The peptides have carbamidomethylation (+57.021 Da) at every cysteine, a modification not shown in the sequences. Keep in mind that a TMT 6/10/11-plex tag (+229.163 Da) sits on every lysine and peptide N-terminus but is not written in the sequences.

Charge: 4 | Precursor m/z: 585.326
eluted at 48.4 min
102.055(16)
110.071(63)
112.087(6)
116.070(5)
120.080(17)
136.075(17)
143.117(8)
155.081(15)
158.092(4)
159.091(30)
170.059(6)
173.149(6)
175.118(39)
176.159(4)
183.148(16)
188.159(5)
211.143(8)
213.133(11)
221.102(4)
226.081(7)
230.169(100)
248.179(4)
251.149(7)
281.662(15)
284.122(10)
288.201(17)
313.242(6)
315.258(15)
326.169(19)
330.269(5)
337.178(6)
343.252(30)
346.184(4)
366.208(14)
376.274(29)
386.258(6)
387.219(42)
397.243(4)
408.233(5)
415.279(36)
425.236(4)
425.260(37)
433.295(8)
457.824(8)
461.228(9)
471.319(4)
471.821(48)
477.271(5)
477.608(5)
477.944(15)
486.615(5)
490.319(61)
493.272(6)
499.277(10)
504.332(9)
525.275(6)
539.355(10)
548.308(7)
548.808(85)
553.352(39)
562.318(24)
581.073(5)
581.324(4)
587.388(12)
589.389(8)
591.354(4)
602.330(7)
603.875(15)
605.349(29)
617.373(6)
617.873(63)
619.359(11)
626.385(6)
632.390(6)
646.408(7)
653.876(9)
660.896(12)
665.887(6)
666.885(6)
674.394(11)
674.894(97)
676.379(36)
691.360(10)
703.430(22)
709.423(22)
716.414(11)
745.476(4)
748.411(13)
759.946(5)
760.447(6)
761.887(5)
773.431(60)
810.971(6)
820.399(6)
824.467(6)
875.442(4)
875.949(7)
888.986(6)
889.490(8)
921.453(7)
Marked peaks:
230.17 cleaved tag
110.07 Imm-H
490.32 b2
175.12 y1
425.26 y3
343.25 b1
562.32 y4
709.42 b9(2+)
703.43 b5
288.20 y2
120.08 Imm-F
102.06 Imm-E
281.66 y4(2+)
315.26 a1
587.39 b7(2+)
213.13 y3(2+)
691.36 y5
461.23 y7(2+)
589.39 b3
889.49 b12(2+) 13C
646.41 b4
921.45 y7
602.33 int KED
824.47 b11(2+)
888.99 b12(2+)
337.18 y5-H2O(2+)
820.40 y6
112.09 Imm-R-NH3
760.45 b10(2+) 13C
761.89 y10(2+)
581.07 parent-NH3(4+)
408.23 y3-NH3
759.95 b10(2+)
581.32 parent-NH3(4+) 13C
346.18 y5(2+)
158.09 y1-NH3
Putative IDs:
* IFVGGIKEDTEEHHLR, probability 50%
* LFVGGIKEDTEEHHLR, probability 50%

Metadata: This one is from Mus musculus. Conditions of this sample: material: CD4+ T cell blasts; extract: streptavidin affinity purification; mixed: p110δ-AviTag vs control pull-down, unstimulated vs TCR-stimulated. The protein sample was treated with trypsin for digestion. MS2 spectra: HCD, acquired on Q Exactive Plus.